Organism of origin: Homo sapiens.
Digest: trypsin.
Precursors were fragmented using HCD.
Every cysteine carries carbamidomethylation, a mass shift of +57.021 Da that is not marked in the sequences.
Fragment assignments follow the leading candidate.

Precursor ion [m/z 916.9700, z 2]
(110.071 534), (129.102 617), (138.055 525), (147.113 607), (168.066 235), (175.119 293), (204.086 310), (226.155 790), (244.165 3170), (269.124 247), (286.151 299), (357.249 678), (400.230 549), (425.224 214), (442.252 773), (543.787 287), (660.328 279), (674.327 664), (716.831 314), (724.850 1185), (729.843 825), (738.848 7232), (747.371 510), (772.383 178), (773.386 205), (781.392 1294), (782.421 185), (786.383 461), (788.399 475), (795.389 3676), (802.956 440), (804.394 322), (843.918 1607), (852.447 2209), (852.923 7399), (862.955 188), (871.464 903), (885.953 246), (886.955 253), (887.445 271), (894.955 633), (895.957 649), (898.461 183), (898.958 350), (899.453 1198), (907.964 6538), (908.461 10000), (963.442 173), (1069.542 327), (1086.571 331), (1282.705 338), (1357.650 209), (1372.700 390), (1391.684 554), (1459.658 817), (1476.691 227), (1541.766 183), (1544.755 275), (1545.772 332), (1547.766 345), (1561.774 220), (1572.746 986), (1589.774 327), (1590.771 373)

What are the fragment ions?
- y(1) +K, 147.11
- y(2) +P, 244.17
- y(3) +L, 357.25
- y(6) +CTE, 747.37
- y(8) +SE, 963.44
- y(12), 1391.68
- y(14)(2+) +RR, 852.45
- b(2) +ER, 286.15
- b(3) +R, 442.25
- b(9), 1086.57
- b(9)(2+), 543.79
- b(11)(2+) +CT, 674.33
- b(12) +E, 1476.69
- b(12)(2+), 738.85
- b(13) +L, 1589.77
- b(13)(2+), 795.39
- b(14)(2+) +P, 843.92
- y(1)-H2O, 129.10
- y(2)-H2O, 226.16
- b(2)-NH3, 269.12
- b(3)-NH3, 425.22
- b(9)-NH3, 1069.54
- b(12)-NH3, 1459.66
- b(12)-H2O(2+), 729.84
- b(13)-NH3, 1572.75
- b(13)-H2O(2+), 786.38
- a(13), 1561.77
- parent-H2O(2+), 907.96
- parent-NH3(2+), 908.46
- b(13) isotope, 1590.77

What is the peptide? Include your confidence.
1) ERRPFLASECTELPK: 99%

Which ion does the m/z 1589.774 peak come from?
m/z 1589.774: b(13), the first 13 residues (ERRPFLASECTEL), charge 1+.

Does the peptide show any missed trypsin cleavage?
It contains 1, located after R2.

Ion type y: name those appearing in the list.
y1, y2, y3, y6, y8, y12 and y14.